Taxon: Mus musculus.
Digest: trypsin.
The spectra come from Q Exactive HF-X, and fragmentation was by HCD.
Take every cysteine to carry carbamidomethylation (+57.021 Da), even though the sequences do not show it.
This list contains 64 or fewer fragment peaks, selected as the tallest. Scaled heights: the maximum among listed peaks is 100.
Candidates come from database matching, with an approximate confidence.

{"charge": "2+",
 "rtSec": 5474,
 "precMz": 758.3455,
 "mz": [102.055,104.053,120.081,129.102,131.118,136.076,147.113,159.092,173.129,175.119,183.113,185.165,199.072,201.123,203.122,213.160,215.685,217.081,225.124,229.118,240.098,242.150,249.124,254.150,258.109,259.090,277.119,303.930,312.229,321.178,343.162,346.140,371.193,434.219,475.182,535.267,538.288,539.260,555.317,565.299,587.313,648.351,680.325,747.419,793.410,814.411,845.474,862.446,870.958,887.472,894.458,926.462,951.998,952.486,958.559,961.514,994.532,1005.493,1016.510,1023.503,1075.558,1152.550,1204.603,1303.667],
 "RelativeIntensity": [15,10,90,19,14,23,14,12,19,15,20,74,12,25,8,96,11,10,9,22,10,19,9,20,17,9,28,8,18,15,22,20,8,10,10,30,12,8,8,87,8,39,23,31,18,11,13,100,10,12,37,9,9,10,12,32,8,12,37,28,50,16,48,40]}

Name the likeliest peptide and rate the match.
ESFEETLDPFSSK (99%)

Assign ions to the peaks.
147.11 y1, 321.18 y3, 565.30 y5, 680.33 y6, 793.41 y7, 894.46 y8, 1023.50 y9, 1152.55 y10, 217.08 b2, 129.10 y1-H2O, 1005.49 y9-H2O, 199.07 b2-H2O, 346.14 b3-H2O, 475.18 b4-H2O, 102.06 a1, 120.08 Imm-F
Apparently also in the isolation window: LVVENVDVLTQMR/2 at m/z 758.42, with 175.12 y1, 213.16 b2, 312.23 b3, 434.22 y3, 535.27 y4, 555.32 b5, 648.35 y5, 747.42 y6, 862.45 y7, 961.51 y8, 1075.56 y9, 1204.60 y10, 1303.67 y11